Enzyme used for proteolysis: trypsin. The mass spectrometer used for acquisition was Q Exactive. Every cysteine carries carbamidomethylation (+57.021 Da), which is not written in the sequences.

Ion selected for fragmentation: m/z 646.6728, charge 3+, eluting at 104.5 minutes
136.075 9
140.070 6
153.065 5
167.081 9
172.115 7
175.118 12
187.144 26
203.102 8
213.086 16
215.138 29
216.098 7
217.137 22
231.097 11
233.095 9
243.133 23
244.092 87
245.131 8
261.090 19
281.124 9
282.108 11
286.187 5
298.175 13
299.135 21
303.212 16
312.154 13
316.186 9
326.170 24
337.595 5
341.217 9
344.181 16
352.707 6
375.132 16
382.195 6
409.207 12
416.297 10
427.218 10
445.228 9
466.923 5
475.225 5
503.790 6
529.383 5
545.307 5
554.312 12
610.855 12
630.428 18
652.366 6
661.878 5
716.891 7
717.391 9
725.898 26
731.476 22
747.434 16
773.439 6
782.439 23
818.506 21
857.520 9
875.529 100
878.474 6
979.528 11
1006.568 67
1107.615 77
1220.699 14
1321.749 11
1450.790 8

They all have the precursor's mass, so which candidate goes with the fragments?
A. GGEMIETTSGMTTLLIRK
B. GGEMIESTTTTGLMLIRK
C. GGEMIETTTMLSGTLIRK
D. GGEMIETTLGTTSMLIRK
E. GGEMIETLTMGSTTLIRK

Answer: E

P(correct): 0.99
Peak annotations:
mz,ion
303.212,y2
416.297,y3
529.383,y4
630.428,y5
731.476,y6
818.506,y7
875.529,y8
1006.568,y9
503.790,y9^2+
1107.615,y10
554.312,y10^2+
1220.699,y11
610.855,y11^2+
1321.749,y12
1450.790,y13
725.898,y13^2+
782.439,y14^2+
244.092,b3
375.132,b4
286.187,y2-NH3
857.520,y8-H2O
545.307,y10-H2O^2+
652.366,y12-H2O^2+
716.891,y13-H2O^2+
717.391,y13-NH3^2+
773.439,y14-H2O^2+
216.098,a3
187.144,internal-TL-CO
203.102,internal-TT
213.086,internal-ET-H2O
215.138,internal-TL
217.137,internal-MI-CO
231.097,internal-ET
233.095,internal-TM
243.133,internal-IE
245.131,internal-MI
261.090,internal-EM
298.175,internal-TLT-H2O
316.186,internal-TLT
326.170,internal-IET-H2O
344.181,internal-IET
445.228,internal-ETLT
475.225,internal-MIET